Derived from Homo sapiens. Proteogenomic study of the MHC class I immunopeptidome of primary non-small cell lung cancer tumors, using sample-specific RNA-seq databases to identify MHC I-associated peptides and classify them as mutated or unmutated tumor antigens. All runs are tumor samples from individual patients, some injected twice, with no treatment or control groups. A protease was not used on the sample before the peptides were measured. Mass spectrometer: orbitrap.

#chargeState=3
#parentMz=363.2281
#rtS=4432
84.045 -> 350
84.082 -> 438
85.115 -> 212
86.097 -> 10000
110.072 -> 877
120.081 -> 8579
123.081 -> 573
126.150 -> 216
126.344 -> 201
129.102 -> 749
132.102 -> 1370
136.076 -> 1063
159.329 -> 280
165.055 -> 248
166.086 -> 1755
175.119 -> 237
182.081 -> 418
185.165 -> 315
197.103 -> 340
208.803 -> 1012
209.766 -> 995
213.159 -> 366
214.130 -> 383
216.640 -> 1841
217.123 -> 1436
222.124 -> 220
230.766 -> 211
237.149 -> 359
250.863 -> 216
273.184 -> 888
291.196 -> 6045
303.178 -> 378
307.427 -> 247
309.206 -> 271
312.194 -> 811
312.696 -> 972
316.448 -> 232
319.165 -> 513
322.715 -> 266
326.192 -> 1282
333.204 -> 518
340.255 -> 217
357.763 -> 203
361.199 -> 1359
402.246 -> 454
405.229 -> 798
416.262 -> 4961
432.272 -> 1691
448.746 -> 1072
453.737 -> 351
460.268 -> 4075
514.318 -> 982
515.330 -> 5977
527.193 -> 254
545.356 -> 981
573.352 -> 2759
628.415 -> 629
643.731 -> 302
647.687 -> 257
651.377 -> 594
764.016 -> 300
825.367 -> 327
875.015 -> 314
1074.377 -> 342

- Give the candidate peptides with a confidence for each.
  GRFVLVQRL (99%)

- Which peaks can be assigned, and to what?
  84.045  Q-NH3 immonium
86.097  L/I immonium
120.081  F immonium
132.102  y1
185.165  internal-VL-CO
197.103  b2-NH3
213.159  internal-VL
214.130  b2
222.124  b4-NH3 2+
333.204  a3
361.199  b3
416.262  y3
432.272  a4
460.268  b4
515.330  y4
545.356  a5
573.352  b5
628.415  y5